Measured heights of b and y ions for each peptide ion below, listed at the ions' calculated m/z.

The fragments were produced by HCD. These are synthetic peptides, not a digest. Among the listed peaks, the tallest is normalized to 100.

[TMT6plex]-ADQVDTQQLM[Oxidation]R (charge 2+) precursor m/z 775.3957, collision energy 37
175.119	47% [y1]
301.207	26% [b1]
416.234	96% [b2]
544.293	39% [b3]
643.361	32% [b4]
758.388	100% [b5]
792.403	10% [y6]
859.436	18% [b6]
907.430	1% [y7]
987.494	26% [b7]
1115.553	26% [b8]
1134.557	4% [y9]
1228.637	10% [b9]

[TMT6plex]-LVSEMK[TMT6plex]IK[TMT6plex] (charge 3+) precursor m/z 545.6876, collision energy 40
343.254	100% [b1]
376.276	87% [y1]
423.812	9% [y3++]
442.323	48% [b2]
489.360	59% [y2]
529.355	29% [b3]
553.854	8% [y5++]
573.852	29% [b6++]
597.370	39% [y6++]
630.393	23% [b7++]
646.904	52% [y7++]
658.397	49% [b4]
789.438	29% [b5]
846.618	8% [y3]
977.658	9% [y4]
1106.701	8% [y5]
1193.733	14% [y6]
1292.801	8% [y7]

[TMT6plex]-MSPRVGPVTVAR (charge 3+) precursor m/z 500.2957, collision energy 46
175.119	100% [y1]
246.156	14% [y2]
321.700	3% [y6++]
345.224	10% [y3]
351.202	22% [b4++]
361.211	50% [b1]
400.736	3% [b5++]
429.247	46% [b6++]
446.272	35% [y4]
448.243	93% [b2]
477.773	11% [b7++]
526.322	8% [y10++]
527.307	16% [b8++]
545.341	26% [y5]
569.838	7% [y11++]
577.831	12% [b9++]
627.366	3% [b10++]
642.393	28% [y6]
662.884	2% [b11++]
699.415	63% [y7]
701.397	3% [b4]
798.483	24% [y8]

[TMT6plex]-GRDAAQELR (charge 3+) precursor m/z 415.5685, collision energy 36
175.119	100% [y1]
222.150	10% [b2++]
279.664	35% [b3++]
287.192	4% [b1]
288.203	68% [y2]
315.182	3% [b4++]
350.701	15% [b5++]
414.730	40% [b6++]
417.246	17% [y3]
479.251	55% [b7++]
479.757	20% [y8++]
545.304	46% [y4]
616.341	18% [y5]
687.378	17% [y6]
802.405	8% [y7]
828.453	5% [b6]
957.495	3% [b7]

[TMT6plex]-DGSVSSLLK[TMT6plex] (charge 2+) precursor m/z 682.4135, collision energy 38
345.197	55% [b1]
376.276	100% [y1]
402.219	17% [b2]
489.251	58% [b3]
489.360	44% [y2]
588.319	38% [b4]
602.444	16% [y3]
675.351	36% [b5]
689.476	23% [y4]
762.383	48% [b6]
776.508	40% [y5]
875.467	34% [b7]
962.608	6% [y7]
988.551	24% [b8]
1019.630	20% [y8]

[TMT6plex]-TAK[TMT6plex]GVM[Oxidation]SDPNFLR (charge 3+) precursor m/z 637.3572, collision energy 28
175.119	12% [y1]
331.218	3% [b1]
380.260	3% [b3++]
458.305	9% [b5++]
632.852	100% [b8++]
646.367	97% [y5]

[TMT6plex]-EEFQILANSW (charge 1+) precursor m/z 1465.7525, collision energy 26
359.213	5% [b1]
488.255	9% [b2]
590.293	1% [y5]
635.324	12% [b3]
763.382	50% [b4]
831.436	1% [y7]
876.466	93% [b5]
989.551	100% [b6]
1060.588	82% [b7]
1174.631	53% [b8]
1261.663	42% [b9]

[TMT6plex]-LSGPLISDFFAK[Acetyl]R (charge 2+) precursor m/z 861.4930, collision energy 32
175.119	52% [y1]
343.254	86% [b1]
345.224	6% [y2]
416.262	6% [y3]
430.286	47% [b2]
487.308	35% [b3]
563.330	6% [y4]
584.361	3% [b4]
618.343	1% [y10++]
697.445	27% [b5]
710.398	100% [y5]
810.529	24% [b6]
825.425	6% [y6]
897.561	5% [b7]
912.457	21% [y7]
1012.588	51% [b8]
1025.542	10% [y8]
1138.625	3% [y9]
1159.656	10% [b9]
1235.678	16% [y10]
1292.700	20% [y11]
1306.724	7% [b10]
1377.762	7% [b11]
1379.732	34% [y12]
1547.867	4% [b12]

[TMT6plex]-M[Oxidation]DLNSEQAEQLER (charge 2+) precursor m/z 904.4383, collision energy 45
175.119	100% [y1]
304.162	12% [y2]
377.206	2% [b1]
417.246	12% [y3]
492.233	9% [b2]
545.304	30% [y4]
605.317	3% [b3]
674.347	6% [y5]
719.360	5% [b4]
745.384	9% [y6]
806.392	3% [b5]
873.442	14% [y7]
935.434	3% [b6]
1002.485	6% [y8]
1089.517	6% [y9]
1203.560	4% [y10]
1316.644	12% [y11]
1431.671	4% [y12]